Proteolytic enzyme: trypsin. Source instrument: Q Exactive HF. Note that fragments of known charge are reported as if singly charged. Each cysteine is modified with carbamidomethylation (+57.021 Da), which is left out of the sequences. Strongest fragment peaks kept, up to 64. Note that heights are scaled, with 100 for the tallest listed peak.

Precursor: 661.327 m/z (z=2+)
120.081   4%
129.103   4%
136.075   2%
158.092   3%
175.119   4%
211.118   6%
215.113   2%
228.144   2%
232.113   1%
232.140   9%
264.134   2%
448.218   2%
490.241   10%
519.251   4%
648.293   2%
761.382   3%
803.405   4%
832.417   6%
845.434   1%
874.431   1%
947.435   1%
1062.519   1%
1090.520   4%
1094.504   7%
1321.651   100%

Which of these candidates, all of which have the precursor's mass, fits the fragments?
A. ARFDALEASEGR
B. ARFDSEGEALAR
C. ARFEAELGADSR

A. The b and y ion matches total 14 for A, 6 for B and 6 for C.

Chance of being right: 99%
Peaks accounted for:
ion	m/z
imm(F)	120.081
y1-NH3	158.092
y1	175.119
b2-NH3	211.118
y2-NH3	215.113
b2	228.144
y2	232.140
y4	448.218
b4	490.241
y5	519.251
y6	648.293
y7	761.382
b7	803.405
y8	832.417
b8	874.431
y9	947.435
a10	1062.519
b10	1090.520
y10	1094.504
p	1321.651